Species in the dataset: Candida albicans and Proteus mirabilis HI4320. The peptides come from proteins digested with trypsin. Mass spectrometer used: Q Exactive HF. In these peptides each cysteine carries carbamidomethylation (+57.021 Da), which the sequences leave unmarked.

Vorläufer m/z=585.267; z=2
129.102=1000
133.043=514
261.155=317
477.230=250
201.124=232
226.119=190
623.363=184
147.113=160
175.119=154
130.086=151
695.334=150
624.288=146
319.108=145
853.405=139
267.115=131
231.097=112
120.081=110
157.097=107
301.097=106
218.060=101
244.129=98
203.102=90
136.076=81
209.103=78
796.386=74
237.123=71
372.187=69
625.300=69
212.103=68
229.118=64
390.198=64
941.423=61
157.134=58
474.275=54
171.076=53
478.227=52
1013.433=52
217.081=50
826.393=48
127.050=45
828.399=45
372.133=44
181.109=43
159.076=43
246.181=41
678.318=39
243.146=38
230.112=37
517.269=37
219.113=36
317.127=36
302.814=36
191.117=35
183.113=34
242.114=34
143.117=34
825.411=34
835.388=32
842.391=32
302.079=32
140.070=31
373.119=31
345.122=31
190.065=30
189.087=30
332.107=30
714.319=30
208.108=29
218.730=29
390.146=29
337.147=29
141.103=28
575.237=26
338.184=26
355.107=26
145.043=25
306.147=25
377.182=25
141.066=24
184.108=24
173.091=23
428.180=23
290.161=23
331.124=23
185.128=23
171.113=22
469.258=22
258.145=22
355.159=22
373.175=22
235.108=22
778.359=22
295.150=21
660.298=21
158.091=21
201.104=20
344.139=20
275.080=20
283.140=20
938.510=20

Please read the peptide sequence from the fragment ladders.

For the precursor at m/z 585.267 in charge state 2+, the neutral mass is 1168.519 Da.

Starting from water plus a proton (19.018), the y series reads from the C-terminus:
y1 147.113: +128.095 = K
y2 261.155: +114.042 = N
y3 390.198: +129.043 = E
y4 477.230: +87.032 = S
y6 695.334: +218.104 = a gap, perhaps A + F
y7 796.386: +101.052 = T
y8 853.405: +57.019 = G
y9 1013.433: +160.028 = C(+57.02)
From the final y ion to the whole peptide (MH+): 156.09 = a gap, perhaps R, or G + V

We read the b series from the N-terminus, starting from a proton (1.007):
b ion 157.097: +156.090 = a gap, perhaps R, or G + V
b ion 317.127: +160.030 = C(+57.02)

Sequence with mass gaps: [156.090]CGT[218.104]SENK.

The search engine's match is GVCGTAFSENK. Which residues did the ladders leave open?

Gap 156.090 -> GV (156.090)
Gap 218.104 -> AF (218.106)
Calculated mass 1168.518 Da; observed 1168.519 Da.

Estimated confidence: 99%
Ions assigned: y1 at 147.113 | y2 at 261.155 | y3 at 390.198 | y4 at 477.230 | y6 at 695.334 | y7 at 796.386 | y8 at 853.405 | y9 at 1013.433 | b2 at 157.097 | b3 at 317.127 | y1-NH3 at 130.086 | y2-H2O at 243.146 | y2-NH3 at 244.129 | y3-H2O at 372.187 | y3-NH3 at 373.175 | y8-H2O at 835.388 | a2 at 129.102 | int GT-H2O at 141.066 | int GT at 159.076 | int TA at 173.091 | int SE-CO at 189.087 | int CG-CO at 190.065 | int AF-CO at 191.117 | int GTA-H2O at 212.103 | int SE at 217.081 | int CG at 218.060 | int AF at 219.113 | int GTA at 230.112 | int FS at 235.108 | int CGT-H2O at 301.097 | int AFS at 306.147 | int CGT at 319.108 | int SEN at 331.124 | int GTAF at 377.182 | int CGTA at 390.146 | imm. F at 120.081 | imm. C(cam) at 133.043